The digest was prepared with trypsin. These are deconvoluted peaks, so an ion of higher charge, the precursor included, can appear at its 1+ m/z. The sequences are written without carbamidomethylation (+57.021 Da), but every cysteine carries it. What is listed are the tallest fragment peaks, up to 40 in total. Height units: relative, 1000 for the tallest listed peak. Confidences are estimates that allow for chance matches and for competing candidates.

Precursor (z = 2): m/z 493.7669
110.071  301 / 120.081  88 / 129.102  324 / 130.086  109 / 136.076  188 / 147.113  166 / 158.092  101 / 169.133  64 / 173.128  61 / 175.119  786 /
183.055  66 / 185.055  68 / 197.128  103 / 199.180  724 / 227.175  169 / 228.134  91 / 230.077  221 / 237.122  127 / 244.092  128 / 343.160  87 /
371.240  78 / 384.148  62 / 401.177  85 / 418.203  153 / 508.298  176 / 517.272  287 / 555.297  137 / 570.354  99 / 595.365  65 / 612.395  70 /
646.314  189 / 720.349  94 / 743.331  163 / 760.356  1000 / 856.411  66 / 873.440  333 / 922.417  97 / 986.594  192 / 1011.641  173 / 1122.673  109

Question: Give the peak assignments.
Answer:
mz,ion
175.119,y1 +R
418.203,y3 +QD
517.272,y4 +V
646.314,y5 +E
760.356,y6 +N
873.440,y7 +L
227.175,b2 +IL
158.092,y1-17
401.177,y3-17
743.331,y6-17
856.411,y7-17
199.180,a2
228.134,int. LN
244.092,int. NE
343.160,int. NEV

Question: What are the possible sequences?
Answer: ILNEVQDR, probability 99%

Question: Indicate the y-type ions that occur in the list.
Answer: y1, y3, y4, y5, y6 and y7.